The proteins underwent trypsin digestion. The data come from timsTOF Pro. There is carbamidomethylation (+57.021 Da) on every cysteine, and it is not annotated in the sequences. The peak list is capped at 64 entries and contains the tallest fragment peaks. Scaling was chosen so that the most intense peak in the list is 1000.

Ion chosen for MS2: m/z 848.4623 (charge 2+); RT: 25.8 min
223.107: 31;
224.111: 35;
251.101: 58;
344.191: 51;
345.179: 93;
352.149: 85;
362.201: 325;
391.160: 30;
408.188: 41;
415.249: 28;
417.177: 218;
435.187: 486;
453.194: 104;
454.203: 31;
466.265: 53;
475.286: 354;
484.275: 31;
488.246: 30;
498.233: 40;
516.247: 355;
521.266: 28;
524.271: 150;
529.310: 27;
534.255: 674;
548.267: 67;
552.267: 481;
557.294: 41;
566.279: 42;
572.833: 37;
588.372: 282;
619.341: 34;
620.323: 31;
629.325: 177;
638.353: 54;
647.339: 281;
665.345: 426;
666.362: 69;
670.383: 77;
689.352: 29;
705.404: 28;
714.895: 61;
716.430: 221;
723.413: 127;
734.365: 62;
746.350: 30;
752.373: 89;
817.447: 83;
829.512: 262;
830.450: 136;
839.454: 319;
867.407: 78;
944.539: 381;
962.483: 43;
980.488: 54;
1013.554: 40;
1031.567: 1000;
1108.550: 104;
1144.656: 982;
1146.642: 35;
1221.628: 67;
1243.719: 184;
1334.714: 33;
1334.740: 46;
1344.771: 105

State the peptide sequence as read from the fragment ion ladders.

The precursor m/z of 848.4623 at charge 2+ translates to a neutral mass of 1694.910 Da.

y series, C-terminal end first, starting from the mass of water plus a proton (19.018):
y? 362.201: +343.183 = a gap (residues unknown)
y? 475.286: +113.085 = L/I
y? 588.372: +113.086 = L/I
y? 716.430: +128.058 = Q
y? 829.512: +113.082 = L/I
y? 944.539: +115.027 = D
y? 1031.567: +87.028 = S
y? 1144.656: +113.089 = L/I
y? 1243.719: +99.063 = V
y? 1344.771: +101.052 = T
The last y ion falls 351.15 short of MH+, which corresponds to a gap (residues unknown)

b series, read from the N-terminus, starting from a proton (1.007):
b2 251.101: +250.094 = a gap that could be S + Y
b3 352.149: +101.048 = T
b4 453.194: +101.045 = T
b5 552.267: +99.073 = V
b6 665.345: +113.078 = L/I
b7 752.373: +87.028 = S
b8 867.407: +115.034 = D
b9 980.488: +113.081 = L/I
b10 1108.550: +128.062 = Q
b11 1221.628: +113.078 = L/I
b12 1334.714: +113.086 = L/I
Taking water and the last b ion from MH+ leaves 343.19 = a gap (residues unknown)

Partial sequence: {250.094}TTVLSDLQLL{343.183}. Read L as L or I.

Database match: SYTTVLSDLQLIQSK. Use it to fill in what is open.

250.094: SY, 250.095 by calculation
343.183: QSK, 343.186 by calculation
Total: 1694.909 Da calculated, 1694.910 Da from the precursor.

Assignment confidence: very strong
Explained peaks: 362.201: y3 | 475.286: y4 | 588.372: y5 | 716.430: y6 | 829.512: y7 | 944.539: y8 | 1031.567: y9 | 1144.656: y10 | 572.833: y10^2 | 1243.719: y11 | 1344.771: y12 | 723.413: y13^2 | 251.101: b2 | 352.149: b3 | 453.194: b4 | 552.267: b5 | 665.345: b6 | 752.373: b7 | 867.407: b8 | 980.488: b9 | 1108.550: b10 | 1221.628: b11 | 1334.714: b12 | 344.191: y3-H2O | 345.179: y3-NH3 | 1013.554: y9-H2O | 714.895: y13-NH3^2 | 435.187: b4-H2O | 534.255: b5-H2O | 647.339: b6-H2O | 734.365: b7-H2O | 962.483: b9-H2O | 223.107: a2 | 524.271: a5 | 839.454: p-H2O^2